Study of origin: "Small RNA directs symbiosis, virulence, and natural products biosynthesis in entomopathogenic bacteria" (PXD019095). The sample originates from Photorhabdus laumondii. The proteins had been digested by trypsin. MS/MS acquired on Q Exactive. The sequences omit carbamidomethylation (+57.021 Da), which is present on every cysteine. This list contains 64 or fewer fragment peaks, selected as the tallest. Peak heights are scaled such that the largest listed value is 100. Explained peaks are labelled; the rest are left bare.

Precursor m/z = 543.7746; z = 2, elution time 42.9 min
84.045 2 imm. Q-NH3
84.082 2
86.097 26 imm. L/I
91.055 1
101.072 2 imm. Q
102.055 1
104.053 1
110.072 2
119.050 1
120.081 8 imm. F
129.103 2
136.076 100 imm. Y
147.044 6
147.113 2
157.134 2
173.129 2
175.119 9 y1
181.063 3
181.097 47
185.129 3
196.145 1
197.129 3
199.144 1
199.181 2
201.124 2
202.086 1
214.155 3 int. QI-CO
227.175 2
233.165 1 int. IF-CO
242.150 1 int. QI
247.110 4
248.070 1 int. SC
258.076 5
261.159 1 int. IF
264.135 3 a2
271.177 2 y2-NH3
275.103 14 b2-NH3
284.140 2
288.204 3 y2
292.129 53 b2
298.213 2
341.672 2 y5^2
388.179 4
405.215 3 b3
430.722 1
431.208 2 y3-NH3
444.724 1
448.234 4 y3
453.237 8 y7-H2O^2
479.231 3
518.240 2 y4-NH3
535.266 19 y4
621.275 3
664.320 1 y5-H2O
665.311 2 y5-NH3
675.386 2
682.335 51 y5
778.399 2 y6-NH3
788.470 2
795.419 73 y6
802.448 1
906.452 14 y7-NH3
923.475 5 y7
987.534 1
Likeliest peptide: YQIFSCLR (near certain)
Mods: only the fixed ones
Elemental formula: C49H75N13O13S
Theoretical neutral mass: 1085.5328 Da
Error: +1.7 ppm
Organism: Photorhabdus laumondii
Observed mass: 1085.535 Da
Order not fixed by the main ion series: none